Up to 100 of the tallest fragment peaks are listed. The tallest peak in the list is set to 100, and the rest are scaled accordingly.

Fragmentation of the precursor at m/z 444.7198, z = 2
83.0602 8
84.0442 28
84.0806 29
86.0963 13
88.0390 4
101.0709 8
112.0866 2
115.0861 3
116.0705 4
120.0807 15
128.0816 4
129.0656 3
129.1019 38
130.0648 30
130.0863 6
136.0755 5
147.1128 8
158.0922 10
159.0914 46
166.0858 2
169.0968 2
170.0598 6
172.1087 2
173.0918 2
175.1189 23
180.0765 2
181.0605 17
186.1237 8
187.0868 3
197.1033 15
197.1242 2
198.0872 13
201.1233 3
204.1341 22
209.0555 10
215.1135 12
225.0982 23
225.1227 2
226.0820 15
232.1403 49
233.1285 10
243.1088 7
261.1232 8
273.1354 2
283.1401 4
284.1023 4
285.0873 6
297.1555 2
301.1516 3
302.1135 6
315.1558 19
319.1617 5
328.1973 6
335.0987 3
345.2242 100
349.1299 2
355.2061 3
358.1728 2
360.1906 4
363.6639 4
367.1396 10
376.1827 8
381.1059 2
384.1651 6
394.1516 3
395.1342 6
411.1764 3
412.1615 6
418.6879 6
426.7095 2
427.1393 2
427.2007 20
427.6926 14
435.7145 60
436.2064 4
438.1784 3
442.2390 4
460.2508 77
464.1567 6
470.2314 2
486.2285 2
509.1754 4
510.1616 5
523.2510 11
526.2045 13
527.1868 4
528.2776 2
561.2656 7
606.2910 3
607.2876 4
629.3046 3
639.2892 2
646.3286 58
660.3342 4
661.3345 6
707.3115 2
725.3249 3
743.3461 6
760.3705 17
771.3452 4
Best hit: QNWDLGR (confident, 99%)
Mods: none; Precursor error: +0.1 ppm; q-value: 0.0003; Neutral mass: 887.425 Da; Order not shown by the fragments: none
Assigned peaks: 175.12 y1 +R; 232.14 y2 +G; 345.22 y3 +L; 460.25 y4 +D; 646.33 y5 +W; 760.37 y6 +N; 243.11 b2 +QN; 158.09 y1-NH3; 328.20 y3-NH3; 442.24 y4-H2O; 629.30 y5-NH3; 315.16 y5-NH3²⁺; 743.35 y6-NH3; 225.10 b2-H2O; 226.08 b2-NH3; 411.18 b3-H2O; 412.16 b3-NH3; 526.20 b4-H2O; 527.19 b4-NH3; 639.29 b5-H2O; 101.07 a1; 215.11 a2; 435.71 parent-H2O²⁺; 436.21 parent-NH3²⁺; 302.11 internal WD; 84.04 immonium Q-NH3; 86.10 immonium L/I; 88.04 immonium D; 112.09 immonium R-NH3; 159.09 immonium W
Probably co-isolated: DGKPYVM[Oxidation]FGDGK, 3+, precursor 443.88. Ions: 147.11 y1; 204.13 y2; 301.15 b3; 319.16 y3; 376.18 y4; 523.25 y5; 561.27 b5; 660.33 b6

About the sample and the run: Sample origin: Lathyrus oleraceus. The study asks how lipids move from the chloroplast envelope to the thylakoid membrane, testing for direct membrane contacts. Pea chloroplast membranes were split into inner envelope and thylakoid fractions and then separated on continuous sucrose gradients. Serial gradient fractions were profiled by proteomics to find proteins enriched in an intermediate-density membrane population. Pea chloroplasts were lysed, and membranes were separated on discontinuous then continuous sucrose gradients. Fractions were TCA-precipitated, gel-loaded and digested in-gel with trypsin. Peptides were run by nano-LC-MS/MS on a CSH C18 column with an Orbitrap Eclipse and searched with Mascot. For digestion, trypsin was used. Measured on Orbitrap Eclipse.